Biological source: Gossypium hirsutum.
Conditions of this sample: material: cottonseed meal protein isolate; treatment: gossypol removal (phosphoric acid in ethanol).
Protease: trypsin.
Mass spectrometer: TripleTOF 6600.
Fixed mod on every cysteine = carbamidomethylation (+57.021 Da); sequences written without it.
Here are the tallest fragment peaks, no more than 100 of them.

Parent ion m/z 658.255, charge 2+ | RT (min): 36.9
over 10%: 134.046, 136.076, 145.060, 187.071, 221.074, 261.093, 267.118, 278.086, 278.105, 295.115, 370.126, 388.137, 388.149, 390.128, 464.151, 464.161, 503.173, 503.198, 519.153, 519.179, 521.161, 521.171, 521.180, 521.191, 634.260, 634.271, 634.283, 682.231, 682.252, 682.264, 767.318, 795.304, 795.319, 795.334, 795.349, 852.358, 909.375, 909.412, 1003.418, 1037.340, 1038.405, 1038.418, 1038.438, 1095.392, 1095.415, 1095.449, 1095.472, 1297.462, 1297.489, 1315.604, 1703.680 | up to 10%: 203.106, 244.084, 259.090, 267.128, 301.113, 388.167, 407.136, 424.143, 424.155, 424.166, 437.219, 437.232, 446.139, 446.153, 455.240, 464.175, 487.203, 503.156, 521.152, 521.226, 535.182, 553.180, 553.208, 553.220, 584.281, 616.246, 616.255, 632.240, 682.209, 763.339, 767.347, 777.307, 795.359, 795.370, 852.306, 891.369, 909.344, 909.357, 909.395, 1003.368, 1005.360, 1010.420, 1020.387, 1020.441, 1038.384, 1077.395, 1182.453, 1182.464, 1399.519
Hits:
#1 YMEEELGGEGSD (firm, 99%)
Mods: none
Formula: C53H78N12O25S
Calculated monoisotopic mass: 1314.4922 Da
Explained intensity: 32%
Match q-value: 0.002
Source protein: 2S albumin storage protein (Mat5-A, Q39795)
Protein positions: 52-63
Specificity: one end was not made by the enzyme
Residues whose order the peaks leave open: Y1-M2
Fragment matches: 134.046 y_1; 221.074 y_2; 407.136 y_4; 464.161 y_5; 521.180 y_6; 634.271 y_7; 295.115 b_2; 424.155 b_3; 682.231 b_5; 795.319 b_6; 852.358 b_7; 909.357 b_8; 1038.405 b_9; 1095.415 b_10; 1182.464 b_11; 446.153 y_5-H2O; 503.173 y_6-H2O; 616.255 y_7-H2O; 1003.368 y_10-H2O; 535.182 b_4-H2O; 777.307 b_6-H2O; 891.369 b_8-H2O; 1020.387 b_9-H2O; 267.118 a_2; 301.113 int(GGEG); 370.126 int(EEE-H2O); 388.137 int(EEE); 136.076 Y immonium